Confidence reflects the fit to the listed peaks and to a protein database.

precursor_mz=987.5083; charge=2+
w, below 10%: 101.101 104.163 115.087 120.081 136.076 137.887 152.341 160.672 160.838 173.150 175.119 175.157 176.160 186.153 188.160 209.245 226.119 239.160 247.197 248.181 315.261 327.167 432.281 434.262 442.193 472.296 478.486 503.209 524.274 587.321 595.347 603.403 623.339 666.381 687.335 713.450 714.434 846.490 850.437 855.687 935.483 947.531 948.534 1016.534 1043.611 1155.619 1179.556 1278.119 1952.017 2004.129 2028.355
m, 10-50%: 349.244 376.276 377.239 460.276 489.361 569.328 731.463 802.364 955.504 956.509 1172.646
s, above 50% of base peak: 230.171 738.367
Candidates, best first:
- [TMT6plex]-FM[Oxidation]YDPQTDQNIK[TMT6plex] - near certain
PTMs: a TMT 6/10/11-plex tag on the N-terminus, oxidation on M2 and a TMT 6/10/11-plex tag on K12 | Molecular formula: C82[13C]8H138N18[15N]2O27S | Calculated monoisotopic mass: 1972.9970 Da | Precursor error: +2.6 ppm | Backbone bonds with an ion: 10 of 11 | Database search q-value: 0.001 | Source protein: Ubiquitin carboxyl-terminal hydrolase 7 (Usp7, Q6A4J8) | Organism: Mus musculus | Measured neutral mass: 1973.002 Da
What each peak is:
120.081  F immonium
136.076  Y immonium
230.171  tag ion
327.167  int PQT
349.244  a1
376.276  y1
377.239  b1
442.193  int DPQT
460.276  b2-CH4SO
489.361  y2
524.274  b2
603.403  y3
623.339  b3-CH4SO
687.335  b3
713.450  y4-H2O
714.434  y4-NH3
731.463  y4
738.367  b4-CH4SO
802.364  b4
846.490  y5
947.531  y6
955.504  p-CH4SO(2+)
1155.619  y8-NH3
1172.646  y8
1179.556  b8-CH4SO

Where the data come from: Taxon: Mus musculus. Digestion of the proteins employed trypsin. The instrument was Q Exactive, and the fragmentation method was HCD.